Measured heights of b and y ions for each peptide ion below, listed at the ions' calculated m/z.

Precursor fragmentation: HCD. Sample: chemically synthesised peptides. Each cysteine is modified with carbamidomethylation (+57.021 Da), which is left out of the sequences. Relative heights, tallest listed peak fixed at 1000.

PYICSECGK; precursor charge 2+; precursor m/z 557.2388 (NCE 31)
<pre>
147.113|70 y(1)
204.134|80 y(2)
261.123|850 b(2)
364.165|210 y(3)
370.639|20 y(6)++
374.207|130 b(3)
427.181|30 y(7)++
493.208|60 y(4)
508.712|40 y(8)++
534.238|50 b(4)
580.240|230 y(5)
621.270|20 b(5)
740.270|710 y(6)
750.313|20 b(6)
853.354|1000 y(7)
910.343|10 b(7)
1016.418|440 y(8)
</pre>

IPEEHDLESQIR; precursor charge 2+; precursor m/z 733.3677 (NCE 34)
<pre>
175.119|110 y(1)
211.144|60 b(2)
288.203|30 y(2)
340.187|40 b(3)
416.262|30 y(3)
469.229|40 b(4)
499.257|250 y(8)++
503.294|190 y(4)
563.778|120 y(9)++
606.288|20 b(5)
628.299|90 y(10)++
632.336|160 y(5)
676.826|1000 y(11)++
721.315|80 b(6)
745.420|320 y(6)
834.399|10 b(7)
860.447|480 y(7)
963.442|20 b(8)
997.506|350 y(8)
1126.549|210 y(9)
1178.532|20 b(10)
1255.591|210 y(10)
1352.644|80 y(11)
</pre>

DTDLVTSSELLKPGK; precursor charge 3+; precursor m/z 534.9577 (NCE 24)
<pre>
147.113|20 y(1)
217.082|300 b(2)
301.187|160 y(3)
332.109|340 b(3)
429.282|90 y(4)
436.266|50 y(8)++
445.193|190 b(4)
479.782|140 y(9)++
530.306|900 y(10)++
542.366|70 y(5)
544.261|80 b(5)
579.840|880 y(11)++
636.382|350 y(12)++
655.450|60 y(6)
693.896|1000 y(13)++
744.419|30 y(14)++
784.493|30 y(7)
871.525|60 y(8)
958.557|70 y(9)
1059.604|90 y(10)
</pre>

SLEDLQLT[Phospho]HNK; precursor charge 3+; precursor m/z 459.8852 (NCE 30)
<pre>
147.113|450 y(1)
201.123|1000 b(2)
261.156|440 y(2)
398.215|250 y(3)
467.231|210 y(7)++
524.745|160 y(8)++
589.266|250 y(9)++
692.313|110 y(5)
820.371|90 y(6)
933.455|180 y(7)
1048.482|90 y(8)
</pre>